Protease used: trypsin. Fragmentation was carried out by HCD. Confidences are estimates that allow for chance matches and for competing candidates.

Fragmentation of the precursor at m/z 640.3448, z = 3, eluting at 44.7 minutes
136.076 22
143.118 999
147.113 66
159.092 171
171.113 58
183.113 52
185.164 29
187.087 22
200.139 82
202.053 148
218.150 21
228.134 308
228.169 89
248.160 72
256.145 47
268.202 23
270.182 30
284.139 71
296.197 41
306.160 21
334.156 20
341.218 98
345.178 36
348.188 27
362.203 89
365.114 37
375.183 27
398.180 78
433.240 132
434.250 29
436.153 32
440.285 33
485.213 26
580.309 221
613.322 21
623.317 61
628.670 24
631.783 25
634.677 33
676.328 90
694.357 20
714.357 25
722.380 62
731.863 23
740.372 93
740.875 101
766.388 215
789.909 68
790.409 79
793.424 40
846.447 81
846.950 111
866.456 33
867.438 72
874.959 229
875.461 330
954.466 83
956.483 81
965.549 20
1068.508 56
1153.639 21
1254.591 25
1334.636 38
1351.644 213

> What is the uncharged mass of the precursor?
By the relation M = (m/z − 1.00728) × 3, M is 1918.013 Da.

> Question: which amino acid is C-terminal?
K (lysine).

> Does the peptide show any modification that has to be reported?
Yes, record carbamidomethylation on the N-terminus.

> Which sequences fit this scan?
[+57.0215]-LGIVKPWNSTWFANTK
P(correct): 0.85

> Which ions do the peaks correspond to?
a1 at 143.118 | y1 at 147.113 | Imm-W at 159.092 | b1 at 171.113 | a2 at 200.139 | b2 at 228.134 | int. VK at 228.169 | y2 at 248.160 | int. PW-28 at 256.145 | int. GIV at 270.182 | int. PW at 284.139 | int. WF-28 at 306.160 | int. WF at 334.156 | b3 at 341.218 | y3-17 at 345.178 | y3 at 362.203 | y6-17^2+ at 375.183 | int. PWN at 398.180 | y4 at 433.240 | b4 at 440.285 | int. PWNS at 485.213 | y5 at 580.309 | y11^2+ at 676.328 | y12-17^2+ at 731.863 | y12^2+ at 740.372 | y12^2+ M+1 at 740.875 | y6 at 766.388 | y13^2+ at 789.909 | y13^2+ M+1 at 790.409 | y14^2+ at 846.447 | y14^2+ M+1 at 846.950 | y7 at 867.438 | y15^2+ at 874.959 | y15^2+ M+1 at 875.461 | y8 at 954.466 | b8 at 965.549 | y9 at 1068.508 | b10 at 1153.639 | y10 at 1254.591 | y11 at 1351.644

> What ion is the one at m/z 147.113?
m/z 147.113 is labelled y1, which refers to the last residue (K), charge 1+.

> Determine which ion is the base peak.
It is a1 at m/z 143.118: the first residue (L), charge 1+, minus CO.

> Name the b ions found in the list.
b1, b2, b3, b4, b8 and b10.